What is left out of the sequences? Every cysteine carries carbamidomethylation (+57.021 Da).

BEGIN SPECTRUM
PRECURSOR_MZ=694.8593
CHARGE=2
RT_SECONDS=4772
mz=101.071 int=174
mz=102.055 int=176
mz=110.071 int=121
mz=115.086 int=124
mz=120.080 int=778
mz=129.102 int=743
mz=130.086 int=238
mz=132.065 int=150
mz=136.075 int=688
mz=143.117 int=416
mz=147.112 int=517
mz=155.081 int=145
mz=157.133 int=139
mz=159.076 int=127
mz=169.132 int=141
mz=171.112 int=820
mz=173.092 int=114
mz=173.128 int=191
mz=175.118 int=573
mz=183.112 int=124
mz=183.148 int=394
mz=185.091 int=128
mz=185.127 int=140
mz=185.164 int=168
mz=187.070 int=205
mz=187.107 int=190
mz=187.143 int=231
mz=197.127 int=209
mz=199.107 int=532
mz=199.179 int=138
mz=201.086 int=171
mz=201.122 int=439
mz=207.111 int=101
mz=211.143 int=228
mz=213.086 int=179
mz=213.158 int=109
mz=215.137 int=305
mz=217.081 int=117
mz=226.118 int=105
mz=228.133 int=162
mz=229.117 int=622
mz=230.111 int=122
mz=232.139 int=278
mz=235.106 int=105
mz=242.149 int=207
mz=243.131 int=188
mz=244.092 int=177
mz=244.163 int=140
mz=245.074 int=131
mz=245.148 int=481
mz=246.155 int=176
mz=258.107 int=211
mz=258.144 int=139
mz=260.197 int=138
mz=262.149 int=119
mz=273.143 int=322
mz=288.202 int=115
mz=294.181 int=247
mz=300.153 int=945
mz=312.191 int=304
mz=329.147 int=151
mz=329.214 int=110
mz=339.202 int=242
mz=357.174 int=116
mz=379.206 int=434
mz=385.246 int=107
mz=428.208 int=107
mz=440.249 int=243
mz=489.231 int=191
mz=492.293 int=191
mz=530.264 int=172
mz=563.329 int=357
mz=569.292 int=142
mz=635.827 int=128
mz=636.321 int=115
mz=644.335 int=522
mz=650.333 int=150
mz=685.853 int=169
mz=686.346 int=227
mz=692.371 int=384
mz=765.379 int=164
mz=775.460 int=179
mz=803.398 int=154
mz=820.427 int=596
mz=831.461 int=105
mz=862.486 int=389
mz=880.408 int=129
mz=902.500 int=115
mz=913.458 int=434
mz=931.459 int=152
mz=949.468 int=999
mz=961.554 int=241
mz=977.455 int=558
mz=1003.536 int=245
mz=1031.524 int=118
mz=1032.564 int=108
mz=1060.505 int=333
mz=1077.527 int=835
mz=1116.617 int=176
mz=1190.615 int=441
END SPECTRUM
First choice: TPLQEQEAIFGR - very high, 99%
Formula: C61H97N17O20
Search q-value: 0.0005
Precursor neutral mass: 1387.704 Da
Residues the ladder does not order: none
Identified fragments:
949.468: y8
1077.527: y9
171.112: a2
120.080: immonium F
820.427: y7
175.118: y1
199.107: b2
644.335: y11++
1190.615: y10
379.206: y3
692.371: y6
563.329: y5
1060.505: y9-NH3
312.191: b3
232.139: y2
294.181: b3-H2O
440.249: b4
339.202: internal-PLQ
686.346: precursor-NH3++
492.293: y4
102.055: immonium E
101.071: immonium Q
530.264: y9-H2O++
685.853: precursor-H2O++
803.398: y7-NH3
931.459: y8-H2O
569.292: b5
880.408: b8-NH3
635.827: y11-NH3++

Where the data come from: The proteins underwent trypsin digestion. Setup: Q Exactive Plus, HCD.